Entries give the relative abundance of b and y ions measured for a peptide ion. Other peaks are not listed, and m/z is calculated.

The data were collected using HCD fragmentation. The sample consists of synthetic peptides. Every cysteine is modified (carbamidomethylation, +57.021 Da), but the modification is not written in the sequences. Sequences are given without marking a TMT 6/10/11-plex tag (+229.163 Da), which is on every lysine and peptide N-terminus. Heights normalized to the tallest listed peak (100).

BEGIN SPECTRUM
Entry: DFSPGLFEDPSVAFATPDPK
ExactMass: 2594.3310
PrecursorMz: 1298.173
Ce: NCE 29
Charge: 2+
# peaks
mz: 345.197 y: 3 ann: b1
mz: 376.276 y: 3 ann: y1
mz: 473.328 y: 100 ann: y2
mz: 492.266 y: 3 ann: b2
mz: 579.298 y: 11 ann: b3
mz: 685.408 y: 19 ann: y4
mz: 733.372 y: 1 ann: b5
mz: 786.456 y: 6 ann: y5
mz: 846.456 y: 7 ann: b6
mz: 857.493 y: 4 ann: y6
mz: 993.524 y: 4 ann: b7
mz: 1004.561 y: 4 ann: y7
mz: 1009.028 y: 3 ann: y17(2+)
mz: 1075.599 y: 6 ann: y8
mz: 1122.567 y: 7 ann: b8
mz: 1237.594 y: 46 ann: b9
mz: 1358.752 y: 24 ann: y11
mz: 1421.679 y: 1 ann: b11
mz: 1473.779 y: 3 ann: y12
mz: 1520.747 y: 6 ann: b12
mz: 1591.784 y: 3 ann: b13
mz: 1738.853 y: 3 ann: b14
mz: 1749.890 y: 1 ann: y14
mz: 1809.890 y: 3 ann: b15
mz: 1910.937 y: 6 ann: b16
END SPECTRUM

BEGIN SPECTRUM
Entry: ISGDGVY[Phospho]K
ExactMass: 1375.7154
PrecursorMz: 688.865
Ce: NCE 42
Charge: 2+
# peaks
mz: 343.254 y: 66 ann: b1
mz: 376.276 y: 73 ann: y1
mz: 430.286 y: 25 ann: b2
mz: 487.308 y: 13 ann: b3
mz: 602.335 y: 100 ann: b4
mz: 619.305 y: 35 ann: y2
mz: 659.356 y: 21 ann: b5
mz: 718.374 y: 6 ann: y3
mz: 758.425 y: 22 ann: b6
mz: 775.395 y: 73 ann: y4
mz: 890.422 y: 5 ann: y5
mz: 947.444 y: 10 ann: y6
mz: 1001.454 y: 6 ann: b7
mz: 1034.476 y: 23 ann: y7
END SPECTRUM

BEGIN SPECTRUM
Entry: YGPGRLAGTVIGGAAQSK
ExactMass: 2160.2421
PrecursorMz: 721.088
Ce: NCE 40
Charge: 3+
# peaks
mz: 376.276 y: 100 ann: y1
mz: 380.719 y: 12 ann: b5(2+)
mz: 393.234 y: 24 ann: b1
mz: 450.255 y: 27 ann: b2
mz: 463.308 y: 78 ann: y2
mz: 551.814 y: 33 ann: b9(2+)
mz: 591.366 y: 38 ann: y3
mz: 601.348 y: 25 ann: b10(2+)
mz: 657.890 y: 17 ann: b11(2+)
mz: 662.403 y: 33 ann: y4
mz: 686.401 y: 25 ann: b12(2+)
mz: 714.912 y: 39 ann: b13(2+)
mz: 733.441 y: 18 ann: y5
mz: 750.430 y: 26 ann: b14(2+)
mz: 760.430 y: 12 ann: b5
mz: 785.949 y: 16 ann: b15(2+)
mz: 790.462 y: 21 ann: y6
mz: 847.484 y: 76 ann: y7
mz: 849.978 y: 8 ann: b16(2+)
mz: 856.504 y: 33 ann: y16(2+)
mz: 885.015 y: 17 ann: y17(2+)
mz: 893.494 y: 8 ann: b17(2+)
mz: 944.552 y: 6 ann: b7
mz: 960.568 y: 28 ann: y8
mz: 1001.573 y: 12 ann: b8
mz: 1059.636 y: 8 ann: y9
mz: 1102.621 y: 10 ann: b9
mz: 1201.689 y: 16 ann: b10
mz: 1217.705 y: 7 ann: y11
mz: 1371.795 y: 6 ann: b12
mz: 1499.853 y: 6 ann: b14
END SPECTRUM

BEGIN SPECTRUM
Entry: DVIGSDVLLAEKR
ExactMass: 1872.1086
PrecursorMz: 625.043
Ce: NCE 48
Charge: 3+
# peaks
mz: 175.119 y: 39 ann: y1
mz: 266.692 y: 23 ann: y2(2+)
mz: 331.213 y: 1 ann: y3(2+)
mz: 345.197 y: 100 ann: b1
mz: 366.732 y: 3 ann: y4(2+)
mz: 423.274 y: 3 ann: y5(2+)
mz: 444.266 y: 60 ann: b2
mz: 479.816 y: 3 ann: y6(2+)
mz: 529.350 y: 16 ann: y7(2+)
mz: 532.377 y: 13 ann: y2
mz: 557.350 y: 25 ann: b3
mz: 614.371 y: 11 ann: b4
mz: 658.890 y: 2 ann: y10(2+)
mz: 661.419 y: 2 ann: y3
mz: 701.403 y: 6 ann: b5
mz: 715.432 y: 11 ann: y11(2+)
mz: 732.457 y: 7 ann: y4
mz: 816.430 y: 65 ann: b6
mz: 845.541 y: 7 ann: y5
mz: 915.498 y: 11 ann: b7
mz: 958.625 y: 5 ann: y6
mz: 1028.583 y: 4 ann: b8
mz: 1057.693 y: 4 ann: y7
mz: 1141.667 y: 1 ann: b9
mz: 1172.720 y: 1 ann: y8
mz: 1316.774 y: 4 ann: y10
END SPECTRUM

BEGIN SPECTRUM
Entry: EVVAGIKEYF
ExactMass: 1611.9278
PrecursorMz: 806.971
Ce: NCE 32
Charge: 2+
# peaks
mz: 359.213 y: 31 ann: b1
mz: 458.281 y: 30 ann: b2
mz: 557.350 y: 28 ann: b3
mz: 578.379 y: 18 ann: b7(2+)
mz: 628.387 y: 20 ann: b4
mz: 642.900 y: 44 ann: b8(2+)
mz: 685.408 y: 15 ann: b5
mz: 724.432 y: 100 ann: b9(2+)
mz: 798.492 y: 26 ann: b6
mz: 815.450 y: 19 ann: y4
mz: 928.534 y: 4 ann: y5
mz: 985.556 y: 20 ann: y6
mz: 1056.593 y: 26 ann: y7
mz: 1155.661 y: 21 ann: y8
mz: 1254.729 y: 16 ann: y9
END SPECTRUM

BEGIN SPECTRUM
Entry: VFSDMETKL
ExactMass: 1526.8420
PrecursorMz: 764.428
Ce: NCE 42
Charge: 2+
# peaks
mz: 329.239 y: 100 ann: b1
mz: 476.307 y: 37 ann: b2
mz: 489.360 y: 29 ann: y2
mz: 563.339 y: 14 ann: b3
mz: 590.407 y: 36 ann: y3
mz: 678.366 y: 94 ann: b4
mz: 698.881 y: 3 ann: b8(2+)
mz: 719.450 y: 14 ann: y4
mz: 809.406 y: 19 ann: b5
mz: 850.491 y: 29 ann: y5
mz: 938.449 y: 27 ann: b6
mz: 965.518 y: 7 ann: y6
mz: 1039.497 y: 8 ann: b7
mz: 1052.550 y: 10 ann: y7
mz: 1199.618 y: 19 ann: y8
END SPECTRUM

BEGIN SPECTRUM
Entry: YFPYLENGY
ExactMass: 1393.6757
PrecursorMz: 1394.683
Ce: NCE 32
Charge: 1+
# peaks
mz: 239.103 y: 1 ann: y2
mz: 353.146 y: 1 ann: y3
mz: 393.234 y: 68 ann: b1
mz: 540.302 y: 100 ann: b2
mz: 595.272 y: 3 ann: y5
mz: 637.355 y: 11 ann: b3
mz: 800.418 y: 56 ann: b4
mz: 855.388 y: 19 ann: y7
mz: 913.502 y: 37 ann: b5
mz: 1002.457 y: 11 ann: y8
mz: 1042.545 y: 35 ann: b6
mz: 1156.588 y: 17 ann: b7
mz: 1213.609 y: 7 ann: b8
END SPECTRUM

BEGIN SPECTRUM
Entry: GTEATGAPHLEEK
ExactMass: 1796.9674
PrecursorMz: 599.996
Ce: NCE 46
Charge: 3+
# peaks
mz: 287.192 y: 10 ann: b1
mz: 376.276 y: 53 ann: y1
mz: 388.239 y: 20 ann: b2
mz: 442.756 y: 12 ann: y5(2+)
mz: 491.282 y: 2 ann: y6(2+)
mz: 505.318 y: 43 ann: y2
mz: 517.282 y: 74 ann: b3
mz: 526.272 y: 4 ann: b9(2+)
mz: 588.319 y: 41 ann: b4
mz: 634.361 y: 56 ann: y3
mz: 689.367 y: 30 ann: b5
mz: 746.388 y: 100 ann: b6
mz: 747.445 y: 48 ann: y4
mz: 817.425 y: 58 ann: b7
mz: 884.504 y: 7 ann: y5
mz: 914.478 y: 1 ann: b8
mz: 981.557 y: 4 ann: y6
END SPECTRUM

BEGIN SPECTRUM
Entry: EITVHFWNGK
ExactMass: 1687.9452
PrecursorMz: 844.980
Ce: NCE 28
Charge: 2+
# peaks
mz: 359.213 y: 47 ann: b1
mz: 376.276 y: 11 ann: y1
mz: 433.297 y: 31 ann: y2
mz: 472.297 y: 46 ann: b2
mz: 509.277 y: 7 ann: y6(2+)
mz: 547.340 y: 43 ann: y3
mz: 573.345 y: 57 ann: b3
mz: 609.335 y: 3 ann: y8(2+)
mz: 665.877 y: 14 ann: y9(2+)
mz: 672.413 y: 100 ann: b4
mz: 733.419 y: 68 ann: y4
mz: 809.472 y: 69 ann: b5
mz: 880.488 y: 73 ann: y5
mz: 956.540 y: 43 ann: b6
mz: 1017.547 y: 98 ann: y6
mz: 1116.615 y: 20 ann: y7
mz: 1142.620 y: 17 ann: b7
mz: 1217.663 y: 29 ann: y8
mz: 1256.662 y: 12 ann: b8
mz: 1313.684 y: 6 ann: b9
mz: 1330.747 y: 19 ann: y9
END SPECTRUM

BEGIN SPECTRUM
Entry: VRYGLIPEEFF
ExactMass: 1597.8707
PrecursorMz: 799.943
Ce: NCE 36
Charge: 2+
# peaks
mz: 166.086 y: 35 ann: y1
mz: 313.155 y: 33 ann: y2
mz: 329.239 y: 6 ann: b1
mz: 409.758 y: 27 ann: b5(2+)
mz: 442.197 y: 2 ann: y3
mz: 466.300 y: 43 ann: b6(2+)
mz: 485.340 y: 9 ann: b2
mz: 514.826 y: 25 ann: b7(2+)
mz: 579.348 y: 87 ann: b8(2+)
mz: 643.869 y: 100 ann: b9(2+)
mz: 648.403 y: 2 ann: b3
mz: 668.293 y: 17 ann: y5
mz: 705.424 y: 6 ann: b4
mz: 717.403 y: 11 ann: b10(2+)
mz: 781.377 y: 1 ann: y6
mz: 818.509 y: 43 ann: b5
mz: 931.593 y: 54 ann: b6
mz: 1157.688 y: 20 ann: b8
mz: 1270.647 y: 3 ann: y10
mz: 1286.731 y: 24 ann: b9
mz: 1433.799 y: 1 ann: b10
END SPECTRUM